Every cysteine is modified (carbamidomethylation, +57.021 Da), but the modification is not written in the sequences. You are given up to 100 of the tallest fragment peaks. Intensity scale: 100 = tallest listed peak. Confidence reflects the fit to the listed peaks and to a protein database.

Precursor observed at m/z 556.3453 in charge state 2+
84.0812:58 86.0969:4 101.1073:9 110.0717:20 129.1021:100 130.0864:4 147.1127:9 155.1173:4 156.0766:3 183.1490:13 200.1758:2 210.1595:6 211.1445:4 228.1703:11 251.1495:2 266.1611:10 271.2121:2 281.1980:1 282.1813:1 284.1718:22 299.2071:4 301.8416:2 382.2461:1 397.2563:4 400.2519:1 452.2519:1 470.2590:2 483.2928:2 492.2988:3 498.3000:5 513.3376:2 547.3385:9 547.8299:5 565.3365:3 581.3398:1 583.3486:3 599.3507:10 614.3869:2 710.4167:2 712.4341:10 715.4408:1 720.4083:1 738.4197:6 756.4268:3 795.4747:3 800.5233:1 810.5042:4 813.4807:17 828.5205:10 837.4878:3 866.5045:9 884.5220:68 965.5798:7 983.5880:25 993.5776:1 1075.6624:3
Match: KVATLTTLHK (prob. 99%)
Elemental formula: C50H90N14O14 | Bond coverage: 9 of 9 | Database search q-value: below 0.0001 | Residues the ladder does not order: none
Fragment matches:
mz,ion
84.0812,immonium K-NH3
86.0969,immonium L/I
101.1073,a1
110.0717,immonium H
129.1021,y1-H2O
130.0864,y1-NH3
147.1127,y1
200.1758,a2
210.1595,b2-H2O
211.1445,b2-NH3
228.1703,b2
251.1495,int. LH
266.1611,y2-H2O
271.2121,a3
281.1980,b3-H2O
282.1813,b3-NH3
284.1718,y2
299.2071,b3
382.2461,b4-H2O
397.2563,y3
400.2519,b4
483.2928,b9^2
492.2988,y9^2
498.3000,y4
513.3376,b5
547.3385,precursor-H2O^2
547.8299,precursor-NH3^2
581.3398,y5-H2O
599.3507,y5
614.3869,b6
712.4341,y6
715.4408,b7
795.4747,y7-H2O
800.5233,a8
810.5042,b8-H2O
813.4807,y7
828.5205,b8
866.5045,y8-H2O
884.5220,y8
965.5798,b9
983.5880,y9

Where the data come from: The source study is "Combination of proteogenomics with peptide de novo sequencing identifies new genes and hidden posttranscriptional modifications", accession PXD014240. Biological source: Sordaria macrospora. Protease for the digest: trypsin.